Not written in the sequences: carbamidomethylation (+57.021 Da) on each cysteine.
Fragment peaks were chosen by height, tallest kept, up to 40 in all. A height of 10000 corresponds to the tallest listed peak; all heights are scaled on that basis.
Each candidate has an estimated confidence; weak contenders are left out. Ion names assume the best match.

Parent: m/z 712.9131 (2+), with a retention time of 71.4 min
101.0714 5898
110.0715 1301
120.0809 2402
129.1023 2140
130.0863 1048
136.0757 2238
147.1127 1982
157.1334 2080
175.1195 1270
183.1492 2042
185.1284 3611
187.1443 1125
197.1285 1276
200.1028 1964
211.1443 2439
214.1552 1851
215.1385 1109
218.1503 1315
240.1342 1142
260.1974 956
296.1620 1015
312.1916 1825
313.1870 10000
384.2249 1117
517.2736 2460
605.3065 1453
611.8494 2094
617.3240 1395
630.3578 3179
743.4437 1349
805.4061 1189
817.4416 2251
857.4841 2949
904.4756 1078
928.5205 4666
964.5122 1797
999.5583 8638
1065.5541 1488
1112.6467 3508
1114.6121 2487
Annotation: {"147.1127": "y1", "218.1503": "y2", "517.2736": "y5", "630.3578": "y6", "743.4437": "y7", "857.4841": "y8", "928.5205": "y9", "999.5583": "y10", "1112.6467": "y11", "185.1284": "b2", "313.1870": "b3", "129.1023": "y1-18", "130.0863": "y1-17", "296.1620": "b3-17", "157.1334": "a2", "200.1028": "AQ internal", "384.2249": "AQIA internal", "101.0714": "imm. Q"}
Sequence: LAQIAANIINNAAK
ID confidence: near certain
Close rivals: none in contention
Theoretical neutral mass: 1423.8147 Da
Error: -2.1 ppm
Intensity explained: 62%
Bonds covered: 10 of 13
Measured neutral mass: 1423.812 Da

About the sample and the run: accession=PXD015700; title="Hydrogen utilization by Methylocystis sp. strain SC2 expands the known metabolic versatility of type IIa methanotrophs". The sample analysed here came from Methylocystis hydrogenophila. The sample: strain: SC2; material: cells. The digestion used trypsin. Instrument used: Q Exactive.